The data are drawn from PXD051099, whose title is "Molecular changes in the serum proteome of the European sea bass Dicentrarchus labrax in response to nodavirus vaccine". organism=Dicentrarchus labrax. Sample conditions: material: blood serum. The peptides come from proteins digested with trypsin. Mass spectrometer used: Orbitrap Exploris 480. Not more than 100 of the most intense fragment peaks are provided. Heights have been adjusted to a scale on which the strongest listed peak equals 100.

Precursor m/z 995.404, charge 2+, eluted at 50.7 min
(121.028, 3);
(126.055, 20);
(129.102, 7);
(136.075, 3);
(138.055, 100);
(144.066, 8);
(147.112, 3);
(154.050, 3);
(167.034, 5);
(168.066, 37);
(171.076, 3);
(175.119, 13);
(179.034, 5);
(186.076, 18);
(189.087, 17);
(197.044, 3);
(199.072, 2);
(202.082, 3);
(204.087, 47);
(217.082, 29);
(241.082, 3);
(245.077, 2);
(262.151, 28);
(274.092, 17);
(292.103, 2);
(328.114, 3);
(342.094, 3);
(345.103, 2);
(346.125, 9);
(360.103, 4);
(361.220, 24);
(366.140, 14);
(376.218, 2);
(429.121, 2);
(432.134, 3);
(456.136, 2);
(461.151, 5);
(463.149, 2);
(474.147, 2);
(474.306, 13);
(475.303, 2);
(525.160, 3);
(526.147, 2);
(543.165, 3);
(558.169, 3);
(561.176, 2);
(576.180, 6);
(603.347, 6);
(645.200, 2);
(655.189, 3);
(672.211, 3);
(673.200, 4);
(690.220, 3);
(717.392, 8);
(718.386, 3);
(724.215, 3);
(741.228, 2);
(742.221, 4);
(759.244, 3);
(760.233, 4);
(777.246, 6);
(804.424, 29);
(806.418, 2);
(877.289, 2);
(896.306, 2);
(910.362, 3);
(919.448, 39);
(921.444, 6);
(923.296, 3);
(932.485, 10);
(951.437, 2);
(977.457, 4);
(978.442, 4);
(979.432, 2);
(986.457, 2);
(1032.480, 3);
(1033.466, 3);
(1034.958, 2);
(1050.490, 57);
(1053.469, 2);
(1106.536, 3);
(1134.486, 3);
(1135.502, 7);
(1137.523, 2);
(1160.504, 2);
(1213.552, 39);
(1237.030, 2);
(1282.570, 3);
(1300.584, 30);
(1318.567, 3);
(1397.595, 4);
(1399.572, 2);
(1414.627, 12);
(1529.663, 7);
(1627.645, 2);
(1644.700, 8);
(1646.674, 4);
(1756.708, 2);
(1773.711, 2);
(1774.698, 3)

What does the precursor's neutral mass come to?
The expression (m/z − 1.00728) × 2 evaluates to 1988.793 Da.

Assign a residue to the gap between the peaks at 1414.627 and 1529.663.
They sit 115.036 apart, and that matches aspartate (D) (residue mass 115.027).

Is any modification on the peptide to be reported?
None to report.

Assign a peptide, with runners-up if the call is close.
SEEDDNSYMDSNEIVSR (almost certain)

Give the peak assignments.
136.075 imm. Y
175.119 y1
189.087 a2
199.072 b2-H2O
202.082 internal NS
217.082 b2
245.077 internal ED
262.151 y2
328.114 b3-H2O
342.094 internal EDD-H2O
345.103 internal DDN
346.125 b3
360.103 internal EDD
361.220 y3
432.134 internal DDNS
461.151 b4
474.147 internal EDDN
474.306 y4
558.169 b5-H2O
576.180 b5
603.347 y5
672.211 b6-H2O
673.200 b6-NH3
690.220 b6
717.392 y6
759.244 b7-H2O
760.233 b7-NH3
804.424 y7
919.448 y8
923.296 b8-NH3
1032.480 y9-H2O
1033.466 y9-NH3
1050.490 y9
1213.552 y10
1282.570 y11-H2O
1300.584 y11
1397.595 y12-NH3
1414.627 y12
1529.663 y13
1627.645 y14-NH3
1756.708 y15-NH3
1773.711 y15

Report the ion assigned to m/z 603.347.
At m/z 603.347 the ion is y5, which denotes the last 5 residues (EIVSR), charge 1+.

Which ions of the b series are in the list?
b2, b3, b4, b5 and b6.